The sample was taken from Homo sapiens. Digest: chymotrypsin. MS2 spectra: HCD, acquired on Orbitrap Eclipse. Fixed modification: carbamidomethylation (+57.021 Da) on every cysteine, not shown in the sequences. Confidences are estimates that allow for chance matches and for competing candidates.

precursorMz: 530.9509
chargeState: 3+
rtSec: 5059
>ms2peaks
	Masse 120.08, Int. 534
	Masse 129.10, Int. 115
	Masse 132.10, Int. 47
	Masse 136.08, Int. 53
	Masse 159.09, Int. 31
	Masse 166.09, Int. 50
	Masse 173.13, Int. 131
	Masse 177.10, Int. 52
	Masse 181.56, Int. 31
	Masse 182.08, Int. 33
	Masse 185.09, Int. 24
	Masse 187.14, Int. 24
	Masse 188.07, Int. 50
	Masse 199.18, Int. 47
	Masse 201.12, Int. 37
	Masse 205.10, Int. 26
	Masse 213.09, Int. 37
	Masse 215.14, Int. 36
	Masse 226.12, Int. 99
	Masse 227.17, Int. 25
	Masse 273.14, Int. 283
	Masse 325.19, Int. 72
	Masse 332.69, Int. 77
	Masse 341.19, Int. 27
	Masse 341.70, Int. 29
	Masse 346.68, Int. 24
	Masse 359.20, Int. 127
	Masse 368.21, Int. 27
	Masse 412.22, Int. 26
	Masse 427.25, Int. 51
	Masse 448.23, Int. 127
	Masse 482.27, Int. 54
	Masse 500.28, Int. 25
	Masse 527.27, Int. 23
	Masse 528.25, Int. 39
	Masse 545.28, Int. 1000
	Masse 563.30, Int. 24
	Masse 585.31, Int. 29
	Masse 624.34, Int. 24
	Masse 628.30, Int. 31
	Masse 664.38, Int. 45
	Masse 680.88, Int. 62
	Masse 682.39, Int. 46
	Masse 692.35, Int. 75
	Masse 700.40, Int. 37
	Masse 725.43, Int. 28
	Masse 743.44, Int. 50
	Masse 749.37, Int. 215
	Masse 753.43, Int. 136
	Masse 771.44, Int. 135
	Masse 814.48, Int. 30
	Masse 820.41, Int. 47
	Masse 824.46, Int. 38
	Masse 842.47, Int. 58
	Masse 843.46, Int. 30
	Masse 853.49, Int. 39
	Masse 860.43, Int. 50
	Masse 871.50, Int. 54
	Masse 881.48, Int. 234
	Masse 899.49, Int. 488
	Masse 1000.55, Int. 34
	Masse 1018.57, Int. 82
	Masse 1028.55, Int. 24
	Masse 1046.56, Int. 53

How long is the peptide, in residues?
14 amino acid residues.

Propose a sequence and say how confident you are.
ETIRISAAGFPSRW, probability 99%

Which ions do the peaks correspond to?
205.10 y1, 448.23 y3, 545.28 y4, 273.14 y4 2+, 692.35 y5, 346.68 y5 2+, 749.37 y6, 820.41 y7, 624.34 y11 2+, 680.88 y12 2+, 500.28 b4, 700.40 b6, 771.44 b7, 842.47 b8, 899.49 b9, 1046.56 b10, 527.27 y4-H2O, 528.25 y4-NH3, 213.09 b2-H2O, 482.27 b4-H2O, 682.39 b6-H2O, 341.70 b6-H2O 2+, 753.43 b7-H2O, 824.46 b8-H2O, 881.48 b9-H2O, 1028.55 b10-H2O, 743.44 a7, 814.48 a8, 871.50 a9, 1018.57 a10, 173.13 internal IS-CO, 185.09 internal PS, 187.14 internal TI-CO, 201.12 internal IS, 215.14 internal TI, 341.19 internal PSR, 120.08 imm. F, 159.09 imm. W

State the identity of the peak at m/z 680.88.
Peak at m/z 680.88, assigned y12 2+: the last 12 residues (IRISAAGFPSRW), charge 2+.

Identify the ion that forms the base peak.
For m/z 545.28, the assignment is y4: the last 4 residues (PSRW), charge 1+.

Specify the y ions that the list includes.
y1, y3, y4, y5, y6, y7, y11 and y12.